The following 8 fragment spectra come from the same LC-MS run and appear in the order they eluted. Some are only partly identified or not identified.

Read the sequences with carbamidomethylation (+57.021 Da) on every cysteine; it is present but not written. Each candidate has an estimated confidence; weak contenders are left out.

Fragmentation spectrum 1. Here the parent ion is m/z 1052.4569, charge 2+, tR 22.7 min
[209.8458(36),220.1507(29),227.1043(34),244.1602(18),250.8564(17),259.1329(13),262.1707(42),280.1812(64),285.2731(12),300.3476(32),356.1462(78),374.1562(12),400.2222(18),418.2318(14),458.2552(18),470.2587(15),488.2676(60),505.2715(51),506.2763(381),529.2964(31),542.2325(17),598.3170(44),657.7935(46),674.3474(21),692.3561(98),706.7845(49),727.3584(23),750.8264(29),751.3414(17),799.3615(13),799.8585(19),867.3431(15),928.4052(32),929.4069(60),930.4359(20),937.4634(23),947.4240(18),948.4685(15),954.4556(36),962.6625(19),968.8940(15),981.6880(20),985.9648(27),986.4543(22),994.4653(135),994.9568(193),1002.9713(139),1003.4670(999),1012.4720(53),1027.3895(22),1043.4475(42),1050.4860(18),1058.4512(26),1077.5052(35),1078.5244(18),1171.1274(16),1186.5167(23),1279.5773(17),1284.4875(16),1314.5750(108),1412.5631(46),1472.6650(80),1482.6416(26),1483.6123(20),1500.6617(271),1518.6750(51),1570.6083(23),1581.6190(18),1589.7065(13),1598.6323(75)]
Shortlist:
  R[Label:13C(6)]GHTAS[Phospho]ESDEQQWPEEK[Label:2H(4)], probability 98%
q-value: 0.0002
Observed mass: 2102.899 Da
Peak assignments: 220.15 (b2) | 227.10 (int(PE)) | 262.17 (y2-18) | 280.18 (y2) | 356.15 (int(PEE)) | 458.26 (b4) | 488.27 (y4-18) | 506.28 (y4) | 529.30 (b5) | 598.32 (b6-98) | 657.79 (b12-98^2) | 674.35 (y5-18) | 692.36 (y5) | 706.78 (b12^2) | 727.36 (b7-98) | 750.83 (b13-98^2) | 799.36 (b14-98^2) | 799.86 (b14-98^2 13C) | 928.41 (b16-98^2) | 929.41 (b9-98) | 948.47 (y7) | 968.89 (b16-17^2) | 1003.47 (precursor-98^2) | 1027.39 (b9) | 1043.45 (precursor-18^2) | 1058.45 (b10-98) | 1077.51 (y8) | 1186.52 (b11-98) | 1279.58 (y10) | 1284.49 (b11) | 1314.58 (b12-98) | 1412.56 (b12) | 1500.66 (b13-98) | 1581.62 (b13-17) | 1598.63 (b13)

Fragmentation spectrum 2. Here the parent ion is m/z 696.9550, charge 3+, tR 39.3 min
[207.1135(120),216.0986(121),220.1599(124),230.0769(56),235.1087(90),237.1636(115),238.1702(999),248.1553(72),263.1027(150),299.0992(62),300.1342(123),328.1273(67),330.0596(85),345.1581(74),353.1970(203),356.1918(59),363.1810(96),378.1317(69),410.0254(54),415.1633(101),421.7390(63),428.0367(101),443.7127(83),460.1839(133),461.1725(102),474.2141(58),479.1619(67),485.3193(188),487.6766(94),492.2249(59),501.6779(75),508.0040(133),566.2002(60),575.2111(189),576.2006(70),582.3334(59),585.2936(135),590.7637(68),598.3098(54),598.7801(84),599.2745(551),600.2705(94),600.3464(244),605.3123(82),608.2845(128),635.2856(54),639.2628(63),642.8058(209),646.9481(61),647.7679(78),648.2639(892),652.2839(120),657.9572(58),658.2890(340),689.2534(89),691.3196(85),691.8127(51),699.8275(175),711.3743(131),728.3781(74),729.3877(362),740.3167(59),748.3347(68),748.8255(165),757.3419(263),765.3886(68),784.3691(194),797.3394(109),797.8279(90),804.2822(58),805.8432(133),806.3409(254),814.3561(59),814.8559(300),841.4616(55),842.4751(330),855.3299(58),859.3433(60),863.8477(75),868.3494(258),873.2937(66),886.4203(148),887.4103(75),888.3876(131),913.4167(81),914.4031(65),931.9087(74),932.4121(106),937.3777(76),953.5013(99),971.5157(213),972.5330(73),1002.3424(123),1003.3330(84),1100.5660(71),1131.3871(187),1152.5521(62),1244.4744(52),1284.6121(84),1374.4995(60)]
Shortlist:
  QSFDDNDS[Phospho]EELEDK[Label:2H(4)]DSK[Label:2H(4)], probability 99%
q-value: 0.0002
Observed mass: 2087.843 Da
Peak assignments: 207.11 (int(SF-28)) | 216.10 (b2) | 220.16 (y2-18) | 230.08 (int(DN)) | 235.11 (int(SF)) | 238.17 (y2) | 248.16 (int(DK[Label:2H(4)])) | 263.10 (int(FD)) | 345.16 (b3-18) | 353.20 (y3) | 356.19 (y6-18^2) | 363.18 (int(DK[Label:2H(4)]D)) | 378.13 (int(FDD)) | 421.74 (y7^2) | 460.18 (b4-18) | 461.17 (b4-17) | 485.32 (y4) | 492.22 (int(EDK[Label:2H(4)]D)) | 575.21 (b5-18) | 576.20 (b5-17) | 582.33 (y5-18) | 585.29 (y10-98^2) | 600.35 (y5) | 642.81 (y11-98^2) | 689.25 (b6-18) | 699.83 (y12-98^2) | 711.37 (y6-18) | 729.39 (y6) | 740.32 (y12-17^2) | 748.83 (y12^2) | 757.34 (y13-98^2) | 797.34 (y13-18^2) | 797.83 (y13-17^2) | 804.28 (b7-18) | 806.34 (y13^2) | 814.86 (y14-98^2) | 842.48 (y7) | 855.33 (y14-17^2) | 863.85 (y14^2) | 888.39 (y15-98^2) | 931.91 (y16-98^2) | 932.41 (y16-98^2 13C) | 937.38 (y15^2) | 953.50 (y8-18) | 971.52 (y8) | 1100.57 (y9) | 1284.61 (y11-98)

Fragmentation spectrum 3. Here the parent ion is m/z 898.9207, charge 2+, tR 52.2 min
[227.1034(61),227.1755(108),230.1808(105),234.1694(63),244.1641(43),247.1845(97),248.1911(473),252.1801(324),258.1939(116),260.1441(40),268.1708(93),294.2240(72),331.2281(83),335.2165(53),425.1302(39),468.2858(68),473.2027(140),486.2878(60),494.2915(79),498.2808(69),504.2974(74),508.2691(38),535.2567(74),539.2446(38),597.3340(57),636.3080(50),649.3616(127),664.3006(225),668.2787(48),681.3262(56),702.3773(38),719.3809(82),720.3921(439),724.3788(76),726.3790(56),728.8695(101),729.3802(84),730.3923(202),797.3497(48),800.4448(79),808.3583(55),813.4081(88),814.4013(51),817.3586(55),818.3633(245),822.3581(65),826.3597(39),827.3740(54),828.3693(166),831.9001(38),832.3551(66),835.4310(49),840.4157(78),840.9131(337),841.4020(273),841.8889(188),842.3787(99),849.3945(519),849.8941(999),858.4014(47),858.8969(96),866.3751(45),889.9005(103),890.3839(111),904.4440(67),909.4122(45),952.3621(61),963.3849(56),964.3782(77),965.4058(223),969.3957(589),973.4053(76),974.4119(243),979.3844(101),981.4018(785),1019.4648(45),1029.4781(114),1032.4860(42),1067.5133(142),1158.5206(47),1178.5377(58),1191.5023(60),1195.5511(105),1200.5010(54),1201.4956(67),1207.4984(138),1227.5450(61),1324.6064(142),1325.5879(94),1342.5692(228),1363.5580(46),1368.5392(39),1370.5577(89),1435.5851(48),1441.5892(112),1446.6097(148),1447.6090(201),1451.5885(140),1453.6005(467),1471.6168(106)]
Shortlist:
  ELK[Label:2H(4)]EQYS[Phospho]DAPEEIR[Label:13C(6)], probability 90%
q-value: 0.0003
Observed mass: 1795.827 Da
Peak assignments: 294.22 (y2) | 473.20 (b7-17^2) | 486.29 (b4-18) | 504.30 (b4) | 649.36 (y5) | 720.39 (y6) | 728.87 (y12-98^2) | 835.43 (y7) | 904.44 (y8-98) | 1067.51 (y9-98) | 1324.61 (y11-98)

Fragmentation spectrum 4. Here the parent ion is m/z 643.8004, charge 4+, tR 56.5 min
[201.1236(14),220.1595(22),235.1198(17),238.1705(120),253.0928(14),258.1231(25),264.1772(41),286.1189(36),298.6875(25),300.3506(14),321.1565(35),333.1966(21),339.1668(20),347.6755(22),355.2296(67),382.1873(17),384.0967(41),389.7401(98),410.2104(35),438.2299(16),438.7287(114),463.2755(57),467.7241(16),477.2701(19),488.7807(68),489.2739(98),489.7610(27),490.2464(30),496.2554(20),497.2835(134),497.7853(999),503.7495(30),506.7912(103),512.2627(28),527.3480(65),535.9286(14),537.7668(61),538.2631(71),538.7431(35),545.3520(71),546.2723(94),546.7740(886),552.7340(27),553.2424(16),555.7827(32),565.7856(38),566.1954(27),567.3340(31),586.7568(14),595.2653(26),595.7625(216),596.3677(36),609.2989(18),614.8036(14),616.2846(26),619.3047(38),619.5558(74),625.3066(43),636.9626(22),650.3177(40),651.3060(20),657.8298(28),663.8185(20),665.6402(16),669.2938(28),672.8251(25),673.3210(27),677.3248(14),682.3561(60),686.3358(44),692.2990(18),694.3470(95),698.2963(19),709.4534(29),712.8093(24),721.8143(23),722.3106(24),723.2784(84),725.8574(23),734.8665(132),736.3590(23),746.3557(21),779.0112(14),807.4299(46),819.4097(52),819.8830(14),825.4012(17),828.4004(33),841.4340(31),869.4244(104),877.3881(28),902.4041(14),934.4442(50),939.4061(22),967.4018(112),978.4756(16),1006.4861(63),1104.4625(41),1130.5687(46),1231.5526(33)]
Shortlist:
  R[Label:13C(6)]TS[Phospho]YEPFHPGPSPVDHDSLESK[Label:2H(4)], probability 90%
  R[Label:13C(6)]T[Phospho]SYEPFHPGPSPVDHDSLESK[Label:2H(4)], probability 5%
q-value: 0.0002
Observed mass: 2571.172 Da
Peak assignments (top candidate): 220.16 (y2-18) | 238.17 (y2) | 264.18 (b2) | 333.20 (b3-98) | 339.17 (int(PGPS)) | 382.19 (int(PFH)) | 410.21 (y7^2) | 463.28 (y4-17) | 467.72 (y8^2) | 490.25 (y14^3) | 496.26 (b4-98) | 503.75 (b8-98^2) | 535.93 (y15^3) | 552.73 (b8^2) | 565.79 (y10^2) | 567.33 (y5) | 609.30 (y11^2) | 619.30 (precursor-98^4) | 619.56 (precursor-98^4 13C) | 625.31 (b5-98) | 657.83 (y12^2) | 669.29 (b17^3) | 672.83 (b12-98^2) | 673.32 (b12-98^2 13C) | 677.32 (y13-18^2) | 682.36 (y6) | 686.34 (y13^2) | 698.30 (b18^3) | 712.81 (b12-18^2) | 721.81 (b12^2) | 722.31 (b12^2 13C) | 723.28 (b5) | 725.86 (y14-18^2) | 734.87 (y14^2) | 779.01 (b20^3) | 819.41 (y7) | 819.88 (b14^2) | 828.40 (b15-98^2) | 869.42 (b7-98) | 877.39 (b15^2) | 934.44 (y8) | 939.41 (a7) | 967.40 (b7) | 1006.49 (b8-98) | 1104.46 (b8) | 1130.57 (y10)

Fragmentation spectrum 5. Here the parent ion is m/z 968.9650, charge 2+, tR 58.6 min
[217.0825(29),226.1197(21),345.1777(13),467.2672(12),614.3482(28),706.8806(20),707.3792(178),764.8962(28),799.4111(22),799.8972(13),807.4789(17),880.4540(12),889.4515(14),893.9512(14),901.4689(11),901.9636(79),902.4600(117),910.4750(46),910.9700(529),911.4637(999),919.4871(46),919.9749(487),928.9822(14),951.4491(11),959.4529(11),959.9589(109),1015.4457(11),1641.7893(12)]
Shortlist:
  QIS[Phospho]DGER[Label:13C(6)]EELNLTANR[Label:13C(6)], probability 90%
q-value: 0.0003
Observed mass: 1935.915 Da
Peak assignments: 467.27 (y4) | 614.35 (y10^2) | 707.38 (y12^2) | 764.90 (y13^2) | 799.41 (y14-98^2) | 807.48 (y7) | 919.49 (y8-17) | 919.97 (precursor-98^2) | 959.96 (precursor-18^2)

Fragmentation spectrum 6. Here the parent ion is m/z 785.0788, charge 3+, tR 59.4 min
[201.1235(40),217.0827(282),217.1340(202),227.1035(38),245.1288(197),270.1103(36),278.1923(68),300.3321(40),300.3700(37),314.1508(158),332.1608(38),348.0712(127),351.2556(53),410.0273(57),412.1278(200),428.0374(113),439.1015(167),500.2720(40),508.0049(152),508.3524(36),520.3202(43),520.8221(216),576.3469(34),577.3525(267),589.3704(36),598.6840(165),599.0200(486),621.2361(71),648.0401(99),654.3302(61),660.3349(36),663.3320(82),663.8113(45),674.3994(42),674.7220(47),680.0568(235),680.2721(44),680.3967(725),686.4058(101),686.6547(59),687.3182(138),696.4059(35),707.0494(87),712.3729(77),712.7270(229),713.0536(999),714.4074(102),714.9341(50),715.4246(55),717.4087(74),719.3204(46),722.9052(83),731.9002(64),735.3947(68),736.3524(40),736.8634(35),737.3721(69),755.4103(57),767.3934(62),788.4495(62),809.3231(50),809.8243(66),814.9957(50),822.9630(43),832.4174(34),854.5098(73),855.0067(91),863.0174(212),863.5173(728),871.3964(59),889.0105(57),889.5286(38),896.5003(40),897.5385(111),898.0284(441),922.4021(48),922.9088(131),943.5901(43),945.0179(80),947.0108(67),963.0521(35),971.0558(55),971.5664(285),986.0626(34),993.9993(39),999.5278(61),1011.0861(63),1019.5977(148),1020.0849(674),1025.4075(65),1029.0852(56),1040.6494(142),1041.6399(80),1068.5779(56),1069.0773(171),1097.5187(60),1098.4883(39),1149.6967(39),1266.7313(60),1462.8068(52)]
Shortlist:
  SEPFS[Phospho]PSLR[Label:13C(6)]PEPPK[Label:2H(4)]HPESIK[Label:2H(4)], probability 99%
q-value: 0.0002
Observed mass: 2352.215 Da
Peak assignments: 217.08 (b2) | 351.26 (y3) | 412.13 (int(PFS[Phospho])) | 520.82 (y9^2) | 576.35 (y10-18^2) | 577.35 (y5) | 696.41 (y6-18) | 713.05 (y18^3) | 714.41 (y6) | 714.93 (y12^2) | 815.00 (y14^2) | 854.51 (y15-18^2) | 855.01 (y15-17^2) | 863.52 (y15^2) | 898.03 (y16-98^2) | 943.59 (y8) | 947.01 (y16^2) | 971.57 (y17-98^2) | 1020.08 (y18-98^2) | 1040.65 (y9) | 1069.08 (y18^2) | 1266.73 (y11)

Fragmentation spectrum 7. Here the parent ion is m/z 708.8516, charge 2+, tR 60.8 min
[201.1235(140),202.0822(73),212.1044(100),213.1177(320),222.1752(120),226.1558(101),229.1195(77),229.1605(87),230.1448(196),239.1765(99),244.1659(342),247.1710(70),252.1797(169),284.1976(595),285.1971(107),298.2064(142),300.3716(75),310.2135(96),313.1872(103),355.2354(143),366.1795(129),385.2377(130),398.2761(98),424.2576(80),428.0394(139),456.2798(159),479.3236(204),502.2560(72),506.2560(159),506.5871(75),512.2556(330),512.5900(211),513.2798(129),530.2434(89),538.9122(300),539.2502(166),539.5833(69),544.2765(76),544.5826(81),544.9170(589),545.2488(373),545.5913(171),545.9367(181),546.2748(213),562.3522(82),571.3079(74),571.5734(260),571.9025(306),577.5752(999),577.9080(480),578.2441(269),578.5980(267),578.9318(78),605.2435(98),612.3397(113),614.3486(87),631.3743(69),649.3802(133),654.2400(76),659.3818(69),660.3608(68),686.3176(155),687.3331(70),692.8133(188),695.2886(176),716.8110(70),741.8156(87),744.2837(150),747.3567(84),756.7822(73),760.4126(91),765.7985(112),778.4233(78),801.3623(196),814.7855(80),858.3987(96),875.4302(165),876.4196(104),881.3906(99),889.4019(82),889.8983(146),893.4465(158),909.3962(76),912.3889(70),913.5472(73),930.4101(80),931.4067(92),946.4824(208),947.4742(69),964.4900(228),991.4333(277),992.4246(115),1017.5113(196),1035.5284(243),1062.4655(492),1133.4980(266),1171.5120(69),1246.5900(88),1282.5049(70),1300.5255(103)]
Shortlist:
  GILAADESTGS[Phospho]IAK[Label:2H(4)], probability 75%
  GILAADEST[Phospho]GSIAK[Label:2H(4)], probability 15%
  GILAADES[Phospho]TGSIAK[Label:2H(4)], probability 10%
Observed mass: 1415.689 Da
Peak assignments (top candidate): 222.18 (y2) | 284.20 (b3) | 355.24 (b4) | 502.26 (y4) | 562.35 (y6-98) | 649.38 (y7-98) | 747.36 (y7) | 778.42 (y8-98) | 858.40 (y8-18) | 893.45 (y9-98) | 964.49 (y10-98) | 991.43 (y9) | 1035.53 (y11-98) | 1062.47 (y10) | 1133.50 (y11) | 1246.59 (y12)

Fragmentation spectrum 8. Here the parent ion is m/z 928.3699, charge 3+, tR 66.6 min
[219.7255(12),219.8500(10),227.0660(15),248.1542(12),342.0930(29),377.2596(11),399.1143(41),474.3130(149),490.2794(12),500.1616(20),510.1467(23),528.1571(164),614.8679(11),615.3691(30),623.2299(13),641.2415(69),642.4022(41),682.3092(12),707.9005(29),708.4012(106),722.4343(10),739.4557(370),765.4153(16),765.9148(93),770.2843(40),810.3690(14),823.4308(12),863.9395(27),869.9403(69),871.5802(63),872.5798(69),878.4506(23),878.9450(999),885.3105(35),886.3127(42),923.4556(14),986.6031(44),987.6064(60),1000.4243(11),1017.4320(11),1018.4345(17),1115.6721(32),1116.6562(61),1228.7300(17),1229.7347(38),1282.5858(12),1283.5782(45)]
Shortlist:
  GAAS[Phospho]QAR[Label:13C(6)]GSDS[Phospho]EDGEFEIQAEDDAR[Label:13C(6)], probability 25%
  GAAS[Phospho]QAR[Label:13C(6)]GS[Phospho]DSEDGEFEIQAEDDAR[Label:13C(6)], probability 25%
  GAASQAR[Label:13C(6)]GS[Phospho]DS[Phospho]EDGEFEIQAEDDAR[Label:13C(6)], probability 10%
Observed mass: 2782.088 Da
Peak assignments (top candidate): 682.31 (y6) | 810.37 (y7) | 923.46 (y8)

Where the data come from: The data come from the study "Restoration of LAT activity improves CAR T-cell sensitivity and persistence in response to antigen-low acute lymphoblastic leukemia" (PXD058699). The analysed material came from Homo sapiens. SDS/TCEP lysis, SP3 digestion with Lys-C/trypsin, TiO2 then Fe-NTA phosphopeptide enrichment, high-pH C18 fractionation into 12 concatenated fractions; SILAC (light/medium/heavy) analysed on Q Exactive HF-X. Sample conditions: strain: Jurkat (CD22BBz CAR clone) co-incubated with NALM6; material: cells; time: 15 min co-incubation; extract: phosphopeptides (TiO2 and Fe-NTA enrichment); fraction: high pH fraction 6. The digestion used trypsin. Instrument: Q Exactive HF-X, HCD.